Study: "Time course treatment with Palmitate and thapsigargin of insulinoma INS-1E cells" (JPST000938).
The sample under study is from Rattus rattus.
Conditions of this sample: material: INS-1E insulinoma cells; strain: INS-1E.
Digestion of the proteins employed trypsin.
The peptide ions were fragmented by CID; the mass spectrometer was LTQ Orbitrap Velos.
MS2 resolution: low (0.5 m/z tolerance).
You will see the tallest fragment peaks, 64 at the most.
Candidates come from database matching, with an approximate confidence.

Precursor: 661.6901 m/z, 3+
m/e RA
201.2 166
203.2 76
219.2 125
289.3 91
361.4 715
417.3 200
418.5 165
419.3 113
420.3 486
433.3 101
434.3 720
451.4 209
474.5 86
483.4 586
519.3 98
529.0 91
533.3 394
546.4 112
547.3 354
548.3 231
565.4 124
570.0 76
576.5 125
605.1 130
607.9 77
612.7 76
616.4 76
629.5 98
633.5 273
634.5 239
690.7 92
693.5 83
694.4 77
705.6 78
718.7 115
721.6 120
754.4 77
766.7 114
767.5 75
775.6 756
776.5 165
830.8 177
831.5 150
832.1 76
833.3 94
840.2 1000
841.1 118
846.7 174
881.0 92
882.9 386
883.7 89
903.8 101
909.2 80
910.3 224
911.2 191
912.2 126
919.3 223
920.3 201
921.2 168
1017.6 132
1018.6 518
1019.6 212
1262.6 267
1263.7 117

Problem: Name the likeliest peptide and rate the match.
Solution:
  [iTRAQ8plex]-ELDIAGDEDNRK[iTRAQ8plex] | firm, 98%

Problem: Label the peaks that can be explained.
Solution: 775.6 is y11 2+ or b4, 434.3 is b1, 483.4 is y5 2+, 1018.6 is b7, 547.3 is b2, 1262.6 is b9, 1019.6 is b7 isotope, 451.4 is y1, 846.7 is b5, 605.1 is y8 2+, 565.4 is b8-H2O 2+, 721.6 is y3, 1263.7 is b9 isotope, 766.7 is b11 2+ or y11-H2O 2+, 433.3 is y1-H2O, 519.3 is a2